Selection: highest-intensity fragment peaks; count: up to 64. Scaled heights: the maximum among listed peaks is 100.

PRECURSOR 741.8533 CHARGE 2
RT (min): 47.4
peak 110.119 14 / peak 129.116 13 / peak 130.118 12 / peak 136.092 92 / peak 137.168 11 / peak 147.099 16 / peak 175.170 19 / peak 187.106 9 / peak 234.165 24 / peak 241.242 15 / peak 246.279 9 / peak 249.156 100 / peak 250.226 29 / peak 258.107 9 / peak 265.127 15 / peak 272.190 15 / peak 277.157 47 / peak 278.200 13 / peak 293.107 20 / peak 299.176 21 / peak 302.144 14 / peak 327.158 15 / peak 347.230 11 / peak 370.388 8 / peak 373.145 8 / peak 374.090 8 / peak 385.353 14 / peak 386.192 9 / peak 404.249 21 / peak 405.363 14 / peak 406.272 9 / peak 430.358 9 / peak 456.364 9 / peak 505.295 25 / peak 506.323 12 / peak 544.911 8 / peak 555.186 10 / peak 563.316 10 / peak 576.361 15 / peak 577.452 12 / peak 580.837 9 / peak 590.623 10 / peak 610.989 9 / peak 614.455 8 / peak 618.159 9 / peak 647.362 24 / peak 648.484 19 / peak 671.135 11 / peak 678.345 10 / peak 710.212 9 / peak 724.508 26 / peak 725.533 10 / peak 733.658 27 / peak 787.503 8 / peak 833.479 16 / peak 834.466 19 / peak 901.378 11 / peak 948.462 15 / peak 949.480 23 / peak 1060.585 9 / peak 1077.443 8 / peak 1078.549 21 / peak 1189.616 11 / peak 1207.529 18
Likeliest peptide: LYEEDGEAATGISK
P(correct): 90%
Mods: none; Chemical formula: C63H99N15O26; Precursor mass error: +2.3 ppm; Protein: Nucleotide pyrophosphohydrolase (SPN3US_0235, G5DEX8); Location: 130-143; Taxon: Salmonella phage; Measured neutral mass: 1481.692 Da
Ion assignments:
249.156 a2
258.107 int. GEA
277.157 b2
347.230 y3
404.249 y4
505.295 y5
647.362 y7
948.462 y10

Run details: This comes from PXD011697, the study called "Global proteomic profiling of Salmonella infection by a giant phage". Taxon: Salmonella phage SPN3US. Experimental condition: material: cells; medium: M9CA medium with glucose. Proteolytic enzyme: trypsin. Instrument | Orbitrap Fusion Lumos.